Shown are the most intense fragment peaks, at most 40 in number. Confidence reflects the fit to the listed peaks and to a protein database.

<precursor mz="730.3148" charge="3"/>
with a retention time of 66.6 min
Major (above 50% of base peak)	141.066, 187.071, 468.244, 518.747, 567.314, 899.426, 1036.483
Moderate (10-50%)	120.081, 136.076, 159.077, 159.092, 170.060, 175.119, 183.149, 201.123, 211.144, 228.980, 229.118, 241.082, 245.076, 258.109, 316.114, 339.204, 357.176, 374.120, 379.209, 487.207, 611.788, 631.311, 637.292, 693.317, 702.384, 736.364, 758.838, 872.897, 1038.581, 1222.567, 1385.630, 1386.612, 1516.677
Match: ADEEDIMYWHYVEEGFR
Probability correct: 99%
Calculated monoisotopic mass: 2187.9208 Da
Share of listed intensity explained: 65%
Bond coverage: 12 of 16
Residues the ladder does not order: A1-D2, D5-I6, G15-F16
Fragment assignments: 899.426 (y7), 1036.483 (y8), 187.071 (b2), 518.747 (y8(2+)), 1222.567 (y9), 736.364 (y6), 159.077 (a2), 159.092 (imm(W)), 136.076 (imm(Y)), 245.076 (internal DE), 1385.630 (y10), 758.838 (y11(2+)), 693.317 (y10(2+)), 175.119 (y1), 201.123 (internal DI-CO), 872.897 (y13(2+)), 611.788 (y9(2+)), 229.118 (internal DI), 637.292 (y5), 379.209 (y3), 316.114 (b3), 120.081 (imm(F)), 374.120 (internal DEE), 1516.677 (y11), 487.207 (internal YWH)

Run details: Sample conditions: organism: Metallosphaera javensis; material: whole cells; treatment: none (host monoculture). Proteolysis was carried out with trypsin. Fragmentation by HCD; spectra measured on Orbitrap Exploris 480.